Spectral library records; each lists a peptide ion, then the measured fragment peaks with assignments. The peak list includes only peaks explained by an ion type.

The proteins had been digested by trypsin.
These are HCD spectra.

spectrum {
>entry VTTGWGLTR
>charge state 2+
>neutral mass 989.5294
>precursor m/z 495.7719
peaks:
86.10 (23) "imm L/I";
159.09 (11) "imm W";
173.13 (43) "a2";
201.12 (25) "b2";
386.71 (14) "y7-H2O++";
446.27 (36) "y4";
632.35 (22) "y5";
689.37 (37) "y6";
790.42 (100) "y7";
891.47 (20) "y8"
}
Confidence: confident, 99%